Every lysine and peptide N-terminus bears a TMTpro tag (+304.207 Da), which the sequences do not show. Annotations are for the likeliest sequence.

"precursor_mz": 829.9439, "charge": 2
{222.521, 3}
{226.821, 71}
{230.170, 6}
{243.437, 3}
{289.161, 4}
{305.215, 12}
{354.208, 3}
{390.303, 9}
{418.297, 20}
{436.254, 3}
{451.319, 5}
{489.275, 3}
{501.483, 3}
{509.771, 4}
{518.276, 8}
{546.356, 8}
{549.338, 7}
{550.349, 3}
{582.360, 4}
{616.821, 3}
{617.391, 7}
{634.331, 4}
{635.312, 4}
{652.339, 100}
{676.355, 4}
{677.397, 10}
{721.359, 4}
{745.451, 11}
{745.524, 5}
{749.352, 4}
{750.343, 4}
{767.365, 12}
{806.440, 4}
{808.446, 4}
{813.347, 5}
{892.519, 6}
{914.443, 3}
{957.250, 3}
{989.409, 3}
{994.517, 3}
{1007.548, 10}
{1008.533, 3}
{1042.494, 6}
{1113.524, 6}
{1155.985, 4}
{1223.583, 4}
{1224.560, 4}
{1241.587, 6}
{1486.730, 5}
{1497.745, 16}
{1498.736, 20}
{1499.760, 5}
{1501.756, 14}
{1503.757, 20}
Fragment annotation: 289.161: y2 +NR; 489.275: y4 +SL; 652.339: y5 +Y; 767.365: y6 +N[+0.9840]; 1042.494: y9 +GAF; 1113.524: y10 +A; 1241.587: y11 +Q; 418.297: b1 +L; 546.356: b2 +Q; 617.391: b3 +A; 745.451: b5 +GA; 892.519: b6 +F; 1007.548: b7 +N[+0.9840]; 634.331: y5-H2O; 635.312: y5-NH3; 749.352: y6-H2O; 750.343: y6-NH3; 1223.583: y11-H2O; 1224.560: y11-NH3; 390.303: a1; 305.215: whole tag
Likeliest peptide: LQAGAFN[+0.9840]YSLNR (99%)
Monoisotopic mass: 1657.8749 Da | Matched intensity: 48% | Backbone bonds with an ion: 8 of 11 | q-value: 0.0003 | Order taken from the database: G4-A5, S9-L10, N11-R12

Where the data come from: Proteins were cut into peptides with trypsin. Acquisition was done on Orbitrap Fusion Lumos.